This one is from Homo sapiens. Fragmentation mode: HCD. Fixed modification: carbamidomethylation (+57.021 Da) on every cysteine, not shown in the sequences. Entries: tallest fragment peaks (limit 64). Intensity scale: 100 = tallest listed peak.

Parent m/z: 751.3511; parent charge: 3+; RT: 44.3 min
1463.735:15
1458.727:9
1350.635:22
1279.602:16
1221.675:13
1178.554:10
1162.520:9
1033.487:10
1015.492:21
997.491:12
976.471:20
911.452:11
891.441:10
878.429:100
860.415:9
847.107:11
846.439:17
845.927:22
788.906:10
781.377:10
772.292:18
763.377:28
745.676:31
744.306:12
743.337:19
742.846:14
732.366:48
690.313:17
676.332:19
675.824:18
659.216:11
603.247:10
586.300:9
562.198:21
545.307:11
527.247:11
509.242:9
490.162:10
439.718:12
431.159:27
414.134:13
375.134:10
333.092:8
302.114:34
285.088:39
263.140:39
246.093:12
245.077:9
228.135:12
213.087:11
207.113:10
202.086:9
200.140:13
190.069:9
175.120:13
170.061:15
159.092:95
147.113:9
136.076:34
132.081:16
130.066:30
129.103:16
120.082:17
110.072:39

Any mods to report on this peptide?
No, nothing to report.

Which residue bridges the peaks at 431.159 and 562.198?
Taking the difference yields 131.039, in agreement with methionine (M), residue mass 131.040.

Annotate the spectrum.
781.377,y7
878.429,y8 +P
439.718,y8^2+
1015.492,y9 +H
1178.554,y10 +Y
1279.602,y11 +T
1350.635,y12 +A
675.824,y12^2+
1463.735,y13 +L
732.366,y13^2+
788.906,y14^2+ +I
845.927,y15^2+ +N
911.452,y16^2+ +M
1033.487,y18^2+ +DE
302.114,b2 +WD
431.159,b3 +E
562.198,b4 +M
860.415,y8-H2O
659.216,b5-NH3
745.676,precursor-NH3^3+
200.140,NI-CO internal
228.135,NI internal
245.077,DE internal
246.093,MN internal
375.134,EMN internal
490.162,DEMN internal
527.247,PADKD internal
690.313,PADKDY internal
110.072,immonium H
136.076,immonium Y
159.092,immonium W

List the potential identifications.
WDEMNILATYHPADKDYGL 99%

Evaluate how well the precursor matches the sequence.
theoretical_mz=751.3491; error=+2.6 ppm.